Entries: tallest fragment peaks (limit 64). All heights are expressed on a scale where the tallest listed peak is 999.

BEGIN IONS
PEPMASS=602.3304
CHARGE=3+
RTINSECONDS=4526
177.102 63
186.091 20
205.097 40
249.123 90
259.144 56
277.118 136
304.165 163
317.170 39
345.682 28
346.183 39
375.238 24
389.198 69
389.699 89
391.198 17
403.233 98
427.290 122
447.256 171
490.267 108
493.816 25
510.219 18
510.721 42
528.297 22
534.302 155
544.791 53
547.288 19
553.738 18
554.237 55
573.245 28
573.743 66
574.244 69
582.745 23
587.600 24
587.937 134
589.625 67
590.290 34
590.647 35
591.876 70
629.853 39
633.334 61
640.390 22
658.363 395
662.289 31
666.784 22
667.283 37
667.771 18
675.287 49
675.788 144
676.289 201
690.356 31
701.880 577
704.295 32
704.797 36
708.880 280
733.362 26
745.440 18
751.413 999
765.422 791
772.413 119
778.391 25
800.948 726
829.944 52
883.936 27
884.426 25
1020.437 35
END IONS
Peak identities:
629.853 → y12 2+
658.363 → y13 2+
701.880 → y14 2+
751.413 → y15 2+
800.948 → y16 2+
534.302 → y16 3+
205.097 → b2
304.165 → b3
403.233 → b4
490.267 → b5
547.288 → b6
829.944 → b17 2+
177.102 → a2
375.238 → a4
Putative peptide: GFVVSGGTAALDNVIEKK (90%)
Modifications: none
Molecular formula: C80H133N21O26
Precursor mass error: -2.0 ppm
Intensity explained: 48%

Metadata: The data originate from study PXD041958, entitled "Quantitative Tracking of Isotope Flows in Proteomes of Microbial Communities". Sample details: organism: acid mine drainage microbial community; material: biofilm; time: time point 0; setting: laboratory bioreactor, 40 °C, aerobic. Peptides were produced with trypsin as the protease. Peptides were fragmented with CID and the spectra were recorded on LTQ Orbitrap Velos.